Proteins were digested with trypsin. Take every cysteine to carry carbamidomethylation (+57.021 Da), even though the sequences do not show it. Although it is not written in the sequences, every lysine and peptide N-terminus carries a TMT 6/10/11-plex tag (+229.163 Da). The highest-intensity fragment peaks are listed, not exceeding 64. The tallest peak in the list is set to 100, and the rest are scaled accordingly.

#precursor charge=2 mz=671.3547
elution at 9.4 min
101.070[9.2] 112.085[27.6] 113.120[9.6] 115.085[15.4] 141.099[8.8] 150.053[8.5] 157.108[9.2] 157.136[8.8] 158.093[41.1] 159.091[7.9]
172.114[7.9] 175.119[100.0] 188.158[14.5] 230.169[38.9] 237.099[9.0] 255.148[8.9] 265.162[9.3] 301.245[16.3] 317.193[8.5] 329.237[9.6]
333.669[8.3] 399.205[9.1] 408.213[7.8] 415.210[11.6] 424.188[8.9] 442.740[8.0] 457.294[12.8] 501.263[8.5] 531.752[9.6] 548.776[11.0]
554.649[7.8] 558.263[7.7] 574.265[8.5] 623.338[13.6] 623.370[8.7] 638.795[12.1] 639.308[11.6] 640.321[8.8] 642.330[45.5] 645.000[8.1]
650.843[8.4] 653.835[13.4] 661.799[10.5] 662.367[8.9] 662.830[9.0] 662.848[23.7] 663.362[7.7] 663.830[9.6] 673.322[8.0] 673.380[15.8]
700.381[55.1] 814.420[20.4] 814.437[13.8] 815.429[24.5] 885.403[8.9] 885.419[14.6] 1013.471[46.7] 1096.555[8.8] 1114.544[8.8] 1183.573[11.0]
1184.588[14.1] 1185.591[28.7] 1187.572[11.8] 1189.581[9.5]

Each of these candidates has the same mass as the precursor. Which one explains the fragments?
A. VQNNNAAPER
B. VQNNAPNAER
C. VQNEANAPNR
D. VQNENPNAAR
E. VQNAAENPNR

D, peptide VQNENPNAAR. b and y ion matches: 5 for A, 5 for B, 7 for C, 10 for D and 5 for E.

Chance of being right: 99%
What each peak is:
  101.070 immonium Q
  112.085 immonium R-NH3
  157.108 y1-H2O
  158.093 y1-NH3
  175.119 y1
  230.169 whole tag
  301.245 a1
  317.193 y3
  329.237 b1
  457.294 b2
  642.330 y6
  662.848 precursor-NH3++
  700.381 b4
  814.420 b5
  885.419 y8
  1013.471 y9
  1096.555 b8